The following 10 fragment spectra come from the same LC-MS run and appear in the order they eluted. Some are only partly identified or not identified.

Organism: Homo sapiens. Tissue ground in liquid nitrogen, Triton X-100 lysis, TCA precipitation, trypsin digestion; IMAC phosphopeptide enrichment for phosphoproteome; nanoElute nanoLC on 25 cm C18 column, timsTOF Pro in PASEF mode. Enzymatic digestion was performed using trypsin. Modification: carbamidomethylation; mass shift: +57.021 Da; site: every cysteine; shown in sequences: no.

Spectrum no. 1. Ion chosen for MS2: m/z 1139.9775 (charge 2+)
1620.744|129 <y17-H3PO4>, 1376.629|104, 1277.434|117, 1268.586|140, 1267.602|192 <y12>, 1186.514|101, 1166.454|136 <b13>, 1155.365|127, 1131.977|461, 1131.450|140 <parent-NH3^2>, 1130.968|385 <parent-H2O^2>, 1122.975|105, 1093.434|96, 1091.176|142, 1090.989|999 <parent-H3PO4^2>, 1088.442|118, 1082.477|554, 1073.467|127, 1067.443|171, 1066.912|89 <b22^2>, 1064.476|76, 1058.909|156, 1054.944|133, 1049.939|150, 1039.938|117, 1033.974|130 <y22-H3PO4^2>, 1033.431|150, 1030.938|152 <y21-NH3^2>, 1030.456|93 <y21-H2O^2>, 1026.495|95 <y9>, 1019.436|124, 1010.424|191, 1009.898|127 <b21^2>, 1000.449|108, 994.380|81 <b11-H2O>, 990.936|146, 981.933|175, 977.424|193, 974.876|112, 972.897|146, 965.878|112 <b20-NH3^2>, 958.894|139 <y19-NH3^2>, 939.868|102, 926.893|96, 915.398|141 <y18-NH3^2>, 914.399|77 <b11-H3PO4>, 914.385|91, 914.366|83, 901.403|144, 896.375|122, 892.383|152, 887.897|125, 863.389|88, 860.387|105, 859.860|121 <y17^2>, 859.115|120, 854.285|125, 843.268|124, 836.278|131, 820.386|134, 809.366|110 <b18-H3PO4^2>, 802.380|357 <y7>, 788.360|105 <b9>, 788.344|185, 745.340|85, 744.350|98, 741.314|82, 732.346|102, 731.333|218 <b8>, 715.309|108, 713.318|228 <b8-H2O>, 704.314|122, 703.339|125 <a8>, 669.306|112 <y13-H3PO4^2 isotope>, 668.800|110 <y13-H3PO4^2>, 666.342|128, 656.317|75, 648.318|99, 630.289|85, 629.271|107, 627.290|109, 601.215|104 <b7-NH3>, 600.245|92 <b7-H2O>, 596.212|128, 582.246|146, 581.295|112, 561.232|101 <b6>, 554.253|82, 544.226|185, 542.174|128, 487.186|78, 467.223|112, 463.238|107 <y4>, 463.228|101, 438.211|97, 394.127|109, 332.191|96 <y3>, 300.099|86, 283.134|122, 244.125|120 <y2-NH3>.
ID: NSGSSQGLGGS(+79.97)PGSHSHTTMANK (high)

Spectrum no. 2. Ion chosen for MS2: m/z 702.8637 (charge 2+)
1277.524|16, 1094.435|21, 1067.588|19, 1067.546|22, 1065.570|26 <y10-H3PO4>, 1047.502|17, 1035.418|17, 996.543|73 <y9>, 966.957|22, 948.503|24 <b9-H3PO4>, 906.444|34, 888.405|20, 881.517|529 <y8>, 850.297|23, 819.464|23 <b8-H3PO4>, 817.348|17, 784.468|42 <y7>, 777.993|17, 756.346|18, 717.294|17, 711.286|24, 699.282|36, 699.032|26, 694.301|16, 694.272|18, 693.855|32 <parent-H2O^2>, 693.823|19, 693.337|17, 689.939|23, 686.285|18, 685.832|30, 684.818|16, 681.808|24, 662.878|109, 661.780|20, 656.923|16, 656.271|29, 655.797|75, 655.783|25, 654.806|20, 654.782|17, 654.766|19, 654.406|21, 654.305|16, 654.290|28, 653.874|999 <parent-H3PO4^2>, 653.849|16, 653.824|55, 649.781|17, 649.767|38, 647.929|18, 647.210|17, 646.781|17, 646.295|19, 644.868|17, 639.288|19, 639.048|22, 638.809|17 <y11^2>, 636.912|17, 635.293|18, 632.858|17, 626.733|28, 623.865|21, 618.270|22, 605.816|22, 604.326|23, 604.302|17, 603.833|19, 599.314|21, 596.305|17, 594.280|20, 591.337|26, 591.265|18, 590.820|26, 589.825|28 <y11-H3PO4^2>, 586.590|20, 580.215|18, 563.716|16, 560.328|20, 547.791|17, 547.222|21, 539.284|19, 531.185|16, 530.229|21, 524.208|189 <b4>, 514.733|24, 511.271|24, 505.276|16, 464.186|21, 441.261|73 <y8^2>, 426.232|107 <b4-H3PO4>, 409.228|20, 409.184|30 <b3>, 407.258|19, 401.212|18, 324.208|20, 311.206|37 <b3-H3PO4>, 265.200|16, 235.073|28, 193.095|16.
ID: KLS(+79.97)DPPKAEAIR (very high)

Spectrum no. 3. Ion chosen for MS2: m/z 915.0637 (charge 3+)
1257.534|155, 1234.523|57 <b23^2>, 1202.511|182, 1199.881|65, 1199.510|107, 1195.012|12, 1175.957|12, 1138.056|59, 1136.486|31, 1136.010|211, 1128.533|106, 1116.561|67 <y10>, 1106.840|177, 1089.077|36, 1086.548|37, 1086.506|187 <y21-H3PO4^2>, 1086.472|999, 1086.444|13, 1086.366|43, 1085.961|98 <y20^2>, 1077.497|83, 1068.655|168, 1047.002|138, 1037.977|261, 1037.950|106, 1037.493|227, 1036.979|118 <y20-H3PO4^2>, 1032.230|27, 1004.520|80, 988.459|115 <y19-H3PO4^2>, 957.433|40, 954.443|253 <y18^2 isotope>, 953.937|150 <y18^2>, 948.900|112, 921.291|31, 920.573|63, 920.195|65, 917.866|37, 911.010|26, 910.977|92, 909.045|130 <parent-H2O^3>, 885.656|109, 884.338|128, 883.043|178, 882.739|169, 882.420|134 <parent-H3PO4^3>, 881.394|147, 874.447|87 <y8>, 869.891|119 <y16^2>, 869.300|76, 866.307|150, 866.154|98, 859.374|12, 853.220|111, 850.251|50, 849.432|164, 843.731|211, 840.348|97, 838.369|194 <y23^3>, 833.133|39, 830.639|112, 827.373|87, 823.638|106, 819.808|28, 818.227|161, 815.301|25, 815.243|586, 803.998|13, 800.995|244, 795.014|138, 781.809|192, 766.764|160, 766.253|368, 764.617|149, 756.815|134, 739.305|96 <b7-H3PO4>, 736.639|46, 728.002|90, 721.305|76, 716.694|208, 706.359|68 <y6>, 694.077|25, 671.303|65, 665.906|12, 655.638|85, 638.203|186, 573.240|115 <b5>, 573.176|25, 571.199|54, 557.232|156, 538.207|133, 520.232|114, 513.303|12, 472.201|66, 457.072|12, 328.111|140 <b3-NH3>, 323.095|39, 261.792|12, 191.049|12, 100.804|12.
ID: TENEVPS(+79.97)PASSHHSSNQPASLTEEK (high)

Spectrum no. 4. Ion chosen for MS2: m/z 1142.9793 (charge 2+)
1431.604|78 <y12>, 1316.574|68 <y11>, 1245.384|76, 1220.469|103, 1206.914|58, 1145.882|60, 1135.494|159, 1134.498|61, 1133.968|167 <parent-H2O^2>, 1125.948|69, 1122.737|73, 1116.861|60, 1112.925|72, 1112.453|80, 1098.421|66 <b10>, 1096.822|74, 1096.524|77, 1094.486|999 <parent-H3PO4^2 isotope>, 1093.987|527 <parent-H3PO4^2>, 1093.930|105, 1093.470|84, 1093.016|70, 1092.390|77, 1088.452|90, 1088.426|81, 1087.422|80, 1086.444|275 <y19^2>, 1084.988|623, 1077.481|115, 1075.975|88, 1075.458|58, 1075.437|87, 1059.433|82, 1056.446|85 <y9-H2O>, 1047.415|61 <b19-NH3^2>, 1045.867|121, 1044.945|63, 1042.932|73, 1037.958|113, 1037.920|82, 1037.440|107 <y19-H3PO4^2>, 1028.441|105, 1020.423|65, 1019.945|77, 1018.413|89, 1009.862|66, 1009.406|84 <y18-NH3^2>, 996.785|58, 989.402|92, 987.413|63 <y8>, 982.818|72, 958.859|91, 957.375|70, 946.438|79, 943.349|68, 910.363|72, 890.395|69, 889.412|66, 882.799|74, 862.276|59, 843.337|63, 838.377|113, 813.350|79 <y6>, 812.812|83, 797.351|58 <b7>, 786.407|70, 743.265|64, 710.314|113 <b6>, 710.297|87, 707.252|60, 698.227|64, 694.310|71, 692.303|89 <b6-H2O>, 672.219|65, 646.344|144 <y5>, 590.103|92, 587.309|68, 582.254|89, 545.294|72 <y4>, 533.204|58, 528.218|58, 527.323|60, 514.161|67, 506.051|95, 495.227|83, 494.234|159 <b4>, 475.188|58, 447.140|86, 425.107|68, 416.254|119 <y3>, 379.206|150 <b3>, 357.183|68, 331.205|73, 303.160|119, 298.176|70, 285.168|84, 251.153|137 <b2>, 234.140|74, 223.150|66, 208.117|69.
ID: IHQDSESGDELSSSS(+79.97)TEQIR (moderate); IHQDSESGDELSS(+79.97)SSTEQIR (very low); IHQDSESGDELSSS(+79.97)STEQIR (very low)

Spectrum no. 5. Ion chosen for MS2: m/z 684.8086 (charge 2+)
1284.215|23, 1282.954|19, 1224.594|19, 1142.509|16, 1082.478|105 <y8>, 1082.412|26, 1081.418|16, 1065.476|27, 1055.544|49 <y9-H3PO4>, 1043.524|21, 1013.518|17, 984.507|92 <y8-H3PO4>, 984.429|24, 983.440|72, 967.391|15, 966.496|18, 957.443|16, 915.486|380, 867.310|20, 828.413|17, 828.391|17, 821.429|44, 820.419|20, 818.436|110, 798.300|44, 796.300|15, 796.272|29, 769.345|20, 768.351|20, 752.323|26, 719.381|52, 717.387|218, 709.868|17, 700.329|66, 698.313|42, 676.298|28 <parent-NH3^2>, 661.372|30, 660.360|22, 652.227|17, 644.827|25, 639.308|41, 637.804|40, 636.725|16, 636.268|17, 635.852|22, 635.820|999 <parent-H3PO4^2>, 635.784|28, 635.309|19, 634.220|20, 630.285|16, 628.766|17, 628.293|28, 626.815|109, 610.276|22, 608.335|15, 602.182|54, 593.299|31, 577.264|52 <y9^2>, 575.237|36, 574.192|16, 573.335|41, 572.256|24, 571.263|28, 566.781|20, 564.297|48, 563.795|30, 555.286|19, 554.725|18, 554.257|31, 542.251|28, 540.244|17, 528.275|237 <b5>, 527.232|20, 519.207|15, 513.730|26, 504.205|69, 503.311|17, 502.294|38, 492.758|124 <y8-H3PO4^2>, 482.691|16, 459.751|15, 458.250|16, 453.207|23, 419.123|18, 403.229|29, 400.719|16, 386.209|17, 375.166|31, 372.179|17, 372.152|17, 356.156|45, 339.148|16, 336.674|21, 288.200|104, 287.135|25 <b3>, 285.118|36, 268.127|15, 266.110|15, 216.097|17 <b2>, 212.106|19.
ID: NTAQLS(+79.97)EQLER (high)

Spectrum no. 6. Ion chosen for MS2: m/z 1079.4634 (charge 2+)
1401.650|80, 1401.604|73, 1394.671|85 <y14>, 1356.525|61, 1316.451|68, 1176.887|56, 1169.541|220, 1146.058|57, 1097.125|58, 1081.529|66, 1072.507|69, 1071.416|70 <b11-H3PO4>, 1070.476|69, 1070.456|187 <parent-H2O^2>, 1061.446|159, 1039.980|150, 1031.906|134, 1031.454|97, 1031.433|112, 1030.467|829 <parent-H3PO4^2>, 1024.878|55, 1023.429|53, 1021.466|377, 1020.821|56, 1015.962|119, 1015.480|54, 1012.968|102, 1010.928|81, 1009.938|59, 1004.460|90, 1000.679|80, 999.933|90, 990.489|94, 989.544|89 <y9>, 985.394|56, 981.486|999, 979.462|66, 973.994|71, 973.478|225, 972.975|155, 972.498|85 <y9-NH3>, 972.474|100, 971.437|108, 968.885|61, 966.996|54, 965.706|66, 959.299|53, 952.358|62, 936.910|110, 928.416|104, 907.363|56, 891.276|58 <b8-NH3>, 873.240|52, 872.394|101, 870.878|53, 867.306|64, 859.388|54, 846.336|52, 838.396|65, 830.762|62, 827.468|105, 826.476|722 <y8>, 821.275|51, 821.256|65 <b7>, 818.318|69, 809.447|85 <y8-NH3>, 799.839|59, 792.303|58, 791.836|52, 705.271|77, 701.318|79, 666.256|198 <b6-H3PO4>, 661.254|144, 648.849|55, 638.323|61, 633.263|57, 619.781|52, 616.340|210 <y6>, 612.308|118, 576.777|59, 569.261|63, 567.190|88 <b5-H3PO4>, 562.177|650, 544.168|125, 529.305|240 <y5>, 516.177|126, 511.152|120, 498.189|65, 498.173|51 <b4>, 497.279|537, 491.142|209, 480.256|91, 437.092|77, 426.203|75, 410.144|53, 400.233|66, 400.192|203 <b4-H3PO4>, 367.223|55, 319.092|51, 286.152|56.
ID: SRSS(+79.97)S(+79.97)VGSSSSYPISPAVSR (low); S(+79.97)RSSS(+79.97)VGSSSSYPISPAVSR (very low); SRS(+79.97)SS(+79.97)VGSSSSYPISPAVSR (very low)

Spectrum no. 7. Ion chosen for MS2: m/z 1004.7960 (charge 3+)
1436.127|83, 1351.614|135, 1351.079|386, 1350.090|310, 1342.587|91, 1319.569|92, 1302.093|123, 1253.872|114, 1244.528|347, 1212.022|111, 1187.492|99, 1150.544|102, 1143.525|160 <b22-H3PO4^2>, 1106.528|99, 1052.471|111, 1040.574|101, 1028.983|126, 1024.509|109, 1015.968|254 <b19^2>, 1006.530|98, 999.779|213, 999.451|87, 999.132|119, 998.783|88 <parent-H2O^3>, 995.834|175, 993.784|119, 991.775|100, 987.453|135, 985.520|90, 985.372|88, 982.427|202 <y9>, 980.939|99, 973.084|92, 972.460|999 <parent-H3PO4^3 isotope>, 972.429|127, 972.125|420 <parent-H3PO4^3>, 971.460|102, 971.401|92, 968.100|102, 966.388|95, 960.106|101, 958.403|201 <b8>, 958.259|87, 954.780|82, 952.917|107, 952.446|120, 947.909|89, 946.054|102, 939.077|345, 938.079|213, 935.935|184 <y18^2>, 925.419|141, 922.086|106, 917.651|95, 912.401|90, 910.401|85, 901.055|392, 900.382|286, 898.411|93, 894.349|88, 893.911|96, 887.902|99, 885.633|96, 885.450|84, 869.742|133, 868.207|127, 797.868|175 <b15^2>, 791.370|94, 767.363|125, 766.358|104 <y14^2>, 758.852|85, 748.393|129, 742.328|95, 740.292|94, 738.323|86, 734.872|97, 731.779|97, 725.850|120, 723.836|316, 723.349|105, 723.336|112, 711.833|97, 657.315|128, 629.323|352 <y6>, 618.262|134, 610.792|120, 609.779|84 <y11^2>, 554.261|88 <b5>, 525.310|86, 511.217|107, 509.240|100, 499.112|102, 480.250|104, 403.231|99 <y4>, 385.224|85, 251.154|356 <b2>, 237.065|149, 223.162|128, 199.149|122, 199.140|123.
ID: HISESCPFPSPGGQLAEVHSVS(+79.97)PEQGAK (moderate); HISESCPFPSPGGQLAEVHS(+79.97)VSPEQGAK (very low)

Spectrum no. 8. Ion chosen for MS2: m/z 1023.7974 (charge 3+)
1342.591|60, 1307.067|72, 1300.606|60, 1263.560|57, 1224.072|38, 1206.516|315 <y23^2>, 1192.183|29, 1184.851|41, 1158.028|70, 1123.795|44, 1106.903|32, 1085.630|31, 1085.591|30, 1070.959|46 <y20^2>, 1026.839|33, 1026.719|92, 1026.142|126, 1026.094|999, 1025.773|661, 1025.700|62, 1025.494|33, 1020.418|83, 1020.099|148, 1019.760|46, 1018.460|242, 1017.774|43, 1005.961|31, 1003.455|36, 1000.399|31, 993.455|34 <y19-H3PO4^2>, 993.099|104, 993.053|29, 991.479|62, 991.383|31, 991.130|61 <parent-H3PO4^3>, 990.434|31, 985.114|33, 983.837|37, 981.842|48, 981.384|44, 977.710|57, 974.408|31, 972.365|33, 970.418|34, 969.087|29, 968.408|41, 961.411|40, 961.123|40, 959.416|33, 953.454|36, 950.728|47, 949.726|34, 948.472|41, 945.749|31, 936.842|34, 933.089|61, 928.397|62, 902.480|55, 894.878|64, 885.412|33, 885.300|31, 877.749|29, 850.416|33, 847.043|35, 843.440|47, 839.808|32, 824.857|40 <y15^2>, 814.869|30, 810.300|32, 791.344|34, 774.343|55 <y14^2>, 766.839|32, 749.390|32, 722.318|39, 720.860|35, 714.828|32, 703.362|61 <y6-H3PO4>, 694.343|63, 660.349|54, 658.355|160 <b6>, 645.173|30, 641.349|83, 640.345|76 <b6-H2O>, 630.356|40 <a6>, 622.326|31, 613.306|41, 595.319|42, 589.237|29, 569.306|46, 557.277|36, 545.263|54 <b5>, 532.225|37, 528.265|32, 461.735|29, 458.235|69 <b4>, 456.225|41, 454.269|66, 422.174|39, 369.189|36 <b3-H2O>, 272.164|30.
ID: WSLASLPSSGYGTNTPSSTLSSSSSS(+79.97)RER (very low); WSLASLPSSGYGTNTPSSTLSSSSS(+79.97)SRER (very low); WSLASLPSSGYGTNTPSSTLSSSS(+79.97)SSRER (very low); WSLASLPSSGYGTNTPSSTLSSS(+79.97)SSSRER (very low)

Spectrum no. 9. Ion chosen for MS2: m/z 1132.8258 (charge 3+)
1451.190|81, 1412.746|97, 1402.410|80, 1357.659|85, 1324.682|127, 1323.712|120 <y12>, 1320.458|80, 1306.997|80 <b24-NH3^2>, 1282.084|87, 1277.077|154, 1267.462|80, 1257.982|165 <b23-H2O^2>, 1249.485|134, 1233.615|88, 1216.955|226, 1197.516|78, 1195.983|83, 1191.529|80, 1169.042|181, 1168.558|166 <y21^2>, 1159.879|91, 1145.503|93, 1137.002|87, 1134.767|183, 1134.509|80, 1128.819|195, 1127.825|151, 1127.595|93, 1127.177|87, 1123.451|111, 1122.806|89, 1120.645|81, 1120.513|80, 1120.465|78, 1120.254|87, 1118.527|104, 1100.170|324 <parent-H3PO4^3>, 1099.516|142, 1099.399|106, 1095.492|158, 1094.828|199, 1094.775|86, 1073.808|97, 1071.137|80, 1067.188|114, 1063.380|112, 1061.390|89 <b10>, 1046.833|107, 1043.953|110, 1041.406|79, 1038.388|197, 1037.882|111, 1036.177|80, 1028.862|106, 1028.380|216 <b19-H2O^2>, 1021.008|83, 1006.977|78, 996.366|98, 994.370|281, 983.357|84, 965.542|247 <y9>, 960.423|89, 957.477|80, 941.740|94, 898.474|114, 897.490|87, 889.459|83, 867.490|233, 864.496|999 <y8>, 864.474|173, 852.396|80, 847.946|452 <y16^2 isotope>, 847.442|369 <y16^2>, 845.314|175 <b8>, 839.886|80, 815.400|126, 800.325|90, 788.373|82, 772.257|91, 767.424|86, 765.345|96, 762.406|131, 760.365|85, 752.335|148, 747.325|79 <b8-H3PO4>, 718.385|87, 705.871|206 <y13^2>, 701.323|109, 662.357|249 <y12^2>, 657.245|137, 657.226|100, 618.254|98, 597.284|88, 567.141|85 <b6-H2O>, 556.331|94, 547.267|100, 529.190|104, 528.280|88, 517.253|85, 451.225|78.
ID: GEGSSS(+79.97)FLSETCHEDPSVSPNFTPPNPQALK (very low); GEGS(+79.97)SSFLSETCHEDPSVSPNFTPPNPQALK (very low); GEGSS(+79.97)SFLSETCHEDPSVSPNFTPPNPQALK (very low)

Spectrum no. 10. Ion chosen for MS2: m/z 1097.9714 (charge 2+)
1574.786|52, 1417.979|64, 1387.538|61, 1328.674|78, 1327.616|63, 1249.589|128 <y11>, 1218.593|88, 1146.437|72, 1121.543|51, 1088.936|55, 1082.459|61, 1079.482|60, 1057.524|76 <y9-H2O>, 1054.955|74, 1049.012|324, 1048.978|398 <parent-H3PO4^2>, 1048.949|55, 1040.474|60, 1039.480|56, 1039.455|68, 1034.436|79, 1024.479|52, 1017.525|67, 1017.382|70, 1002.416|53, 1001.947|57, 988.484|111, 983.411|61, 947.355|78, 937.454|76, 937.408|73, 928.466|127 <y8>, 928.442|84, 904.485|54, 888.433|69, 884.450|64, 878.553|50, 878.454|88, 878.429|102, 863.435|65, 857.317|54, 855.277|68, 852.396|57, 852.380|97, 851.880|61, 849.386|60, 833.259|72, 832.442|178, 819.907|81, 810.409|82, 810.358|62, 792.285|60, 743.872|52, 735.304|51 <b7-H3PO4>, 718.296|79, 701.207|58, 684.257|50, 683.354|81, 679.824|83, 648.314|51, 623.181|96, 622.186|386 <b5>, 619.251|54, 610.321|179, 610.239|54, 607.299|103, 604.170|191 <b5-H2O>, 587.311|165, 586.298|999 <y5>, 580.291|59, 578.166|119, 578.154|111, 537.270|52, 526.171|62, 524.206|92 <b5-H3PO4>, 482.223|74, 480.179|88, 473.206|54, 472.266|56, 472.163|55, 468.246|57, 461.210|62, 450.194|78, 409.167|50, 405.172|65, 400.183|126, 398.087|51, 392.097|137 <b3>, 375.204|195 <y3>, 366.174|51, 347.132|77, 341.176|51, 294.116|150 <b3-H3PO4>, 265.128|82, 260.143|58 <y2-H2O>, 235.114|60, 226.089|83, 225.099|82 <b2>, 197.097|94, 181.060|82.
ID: SHS(+79.97)TEPNLSSFLNDPNPMK (low); S(+79.97)HSTEPNLSSFLNDPNPMK (very low)